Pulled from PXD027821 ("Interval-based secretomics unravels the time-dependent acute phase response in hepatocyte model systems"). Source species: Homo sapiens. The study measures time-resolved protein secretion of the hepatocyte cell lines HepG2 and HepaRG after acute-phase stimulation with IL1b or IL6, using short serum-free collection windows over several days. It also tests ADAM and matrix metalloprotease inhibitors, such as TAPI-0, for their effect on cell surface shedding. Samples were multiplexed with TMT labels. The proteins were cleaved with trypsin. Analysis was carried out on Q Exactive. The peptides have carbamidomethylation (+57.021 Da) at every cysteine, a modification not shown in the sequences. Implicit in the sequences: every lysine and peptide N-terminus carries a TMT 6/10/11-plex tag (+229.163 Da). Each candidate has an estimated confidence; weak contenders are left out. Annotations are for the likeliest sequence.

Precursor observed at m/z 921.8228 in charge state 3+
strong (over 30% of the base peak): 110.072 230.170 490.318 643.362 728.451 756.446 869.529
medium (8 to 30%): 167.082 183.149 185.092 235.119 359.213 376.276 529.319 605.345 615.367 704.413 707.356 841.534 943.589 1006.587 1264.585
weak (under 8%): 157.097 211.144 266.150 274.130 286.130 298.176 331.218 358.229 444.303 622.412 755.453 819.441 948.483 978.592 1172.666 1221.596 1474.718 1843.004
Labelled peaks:
m/z 376.276: y1
m/z 490.318: y2
m/z 605.345: y3
m/z 704.413: y4
m/z 819.441: y5
m/z 948.483: y6
m/z 1264.585: y9
m/z 1474.718: y11
m/z 359.213: b1
m/z 529.319: b3
m/z 643.362: b4
m/z 756.446: b5
m/z 869.529: b6
m/z 1006.587: b7
m/z 1172.666: b9-H2O
m/z 331.218: a1
m/z 444.303: a2
m/z 615.367: a4
m/z 728.451: a5
m/z 841.534: a6
m/z 978.592: a7
m/z 157.097: int PS-CO
m/z 167.082: int PS-H2O
m/z 183.149: int PI-CO
m/z 185.092: int PS
m/z 211.144: int PI
m/z 235.119: int HP
m/z 298.176: int PIS
m/z 110.072: imm H
m/z 230.170: whole tag
Candidate sequences:
  EIGNLLHPSVPISNDEDVDNK, high
Chemical formula: C114[13C]8H197N29[15N]2O41 | Theoretical neutral mass: 2762.4492 Da | Precursor error: -1.0 ppm | Intensity explained: 93% | Cleavages seen: 14 of 20 | Protein's organism: Homo sapiens | Stretches of unproven order: I2-G3, P8-V10, P11-I12, S13-D15